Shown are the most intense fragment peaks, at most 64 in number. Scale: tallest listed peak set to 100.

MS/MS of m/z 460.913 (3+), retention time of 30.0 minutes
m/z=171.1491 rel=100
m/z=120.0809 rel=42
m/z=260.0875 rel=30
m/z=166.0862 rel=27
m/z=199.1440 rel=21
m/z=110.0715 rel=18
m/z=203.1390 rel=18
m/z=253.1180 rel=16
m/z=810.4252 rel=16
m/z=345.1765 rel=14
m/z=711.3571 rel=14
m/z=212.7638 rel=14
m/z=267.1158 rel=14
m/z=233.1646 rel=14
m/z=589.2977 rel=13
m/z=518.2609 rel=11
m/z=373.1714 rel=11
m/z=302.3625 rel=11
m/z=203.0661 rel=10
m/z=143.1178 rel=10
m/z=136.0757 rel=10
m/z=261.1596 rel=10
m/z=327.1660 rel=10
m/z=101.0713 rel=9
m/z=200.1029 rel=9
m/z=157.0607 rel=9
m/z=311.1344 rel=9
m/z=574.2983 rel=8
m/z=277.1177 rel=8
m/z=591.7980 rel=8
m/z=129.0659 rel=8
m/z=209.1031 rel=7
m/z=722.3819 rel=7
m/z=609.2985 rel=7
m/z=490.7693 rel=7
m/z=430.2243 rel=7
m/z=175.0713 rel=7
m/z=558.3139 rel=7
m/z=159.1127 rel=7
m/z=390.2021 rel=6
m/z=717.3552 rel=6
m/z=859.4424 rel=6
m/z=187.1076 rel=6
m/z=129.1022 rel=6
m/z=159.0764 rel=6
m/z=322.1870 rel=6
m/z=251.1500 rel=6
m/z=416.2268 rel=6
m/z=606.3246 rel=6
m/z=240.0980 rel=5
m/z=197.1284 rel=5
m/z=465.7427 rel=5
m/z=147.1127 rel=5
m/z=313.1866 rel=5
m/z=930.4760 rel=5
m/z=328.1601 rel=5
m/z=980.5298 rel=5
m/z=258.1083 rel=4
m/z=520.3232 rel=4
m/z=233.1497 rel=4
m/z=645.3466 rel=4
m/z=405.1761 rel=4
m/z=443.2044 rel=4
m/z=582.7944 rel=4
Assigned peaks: 166.0862 y1 +F, 253.1180 y2 +S, 574.2983 y5 +IHA, 711.3571 y6 +H, 810.4252 y7 +V, 980.5298 y9 +GI, 490.7693 y9++, 591.7980 y11++ +SD, 199.1440 b2 +VV, 443.2044 y4-H2O, 582.7944 y11-H2O++, 171.1491 a2, 159.0764 internal AS, 159.1127 internal VS-CO, 175.0713 internal SD-CO, 187.1076 internal VS, 203.0661 internal SD, 209.1031 internal HA, 251.1500 internal HI, 260.0875 internal SDG, 322.1870 internal IHA, 373.1714 internal SDGI, 110.0715 immonium H, 120.0809 immonium F
Best hit: VVSDGIVHIHASF
Conf.: secure, 99%
Molecular formula: C63H97N17O18; Backbone bonds with an ion: 7 of 12; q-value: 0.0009; Observed mass: 1379.717 Da; Order not shown by the fragments: S3-D4, G5-I6, I9-A11

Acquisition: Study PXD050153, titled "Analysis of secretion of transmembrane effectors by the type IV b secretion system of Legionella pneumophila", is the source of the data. Sample source (organism): Legionella pneumophila. Digestion enzyme: trypsin. The mass spectrometer used was Q Exactive, with HCD as the fragmentation method.